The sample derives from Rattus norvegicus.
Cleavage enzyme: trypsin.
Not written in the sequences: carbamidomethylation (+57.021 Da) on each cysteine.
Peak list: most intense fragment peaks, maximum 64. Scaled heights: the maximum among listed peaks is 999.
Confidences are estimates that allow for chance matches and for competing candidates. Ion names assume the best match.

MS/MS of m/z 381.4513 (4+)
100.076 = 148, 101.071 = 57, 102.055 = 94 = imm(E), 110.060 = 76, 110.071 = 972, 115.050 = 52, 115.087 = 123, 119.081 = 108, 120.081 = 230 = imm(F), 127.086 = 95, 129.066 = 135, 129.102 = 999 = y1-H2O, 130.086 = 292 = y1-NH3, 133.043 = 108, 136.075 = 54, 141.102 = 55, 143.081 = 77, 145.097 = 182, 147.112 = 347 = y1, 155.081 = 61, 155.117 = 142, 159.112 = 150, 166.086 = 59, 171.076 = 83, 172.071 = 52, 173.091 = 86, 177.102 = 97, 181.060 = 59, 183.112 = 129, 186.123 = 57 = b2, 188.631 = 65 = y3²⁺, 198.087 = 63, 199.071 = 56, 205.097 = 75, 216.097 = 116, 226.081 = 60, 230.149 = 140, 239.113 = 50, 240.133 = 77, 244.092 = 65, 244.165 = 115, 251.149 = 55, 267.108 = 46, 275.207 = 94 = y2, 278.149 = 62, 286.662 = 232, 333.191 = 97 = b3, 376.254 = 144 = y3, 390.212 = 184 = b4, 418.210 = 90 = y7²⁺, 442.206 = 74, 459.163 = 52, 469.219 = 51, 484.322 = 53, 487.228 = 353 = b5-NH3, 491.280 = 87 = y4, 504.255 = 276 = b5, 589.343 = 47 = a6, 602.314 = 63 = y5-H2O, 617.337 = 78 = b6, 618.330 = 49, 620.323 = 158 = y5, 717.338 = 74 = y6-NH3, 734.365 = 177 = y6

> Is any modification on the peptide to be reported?
The answer is no.

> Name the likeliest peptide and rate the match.
* KGFGNIATNEDTKK (firm)

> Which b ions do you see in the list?
b2, b3, b4, b5 and b6.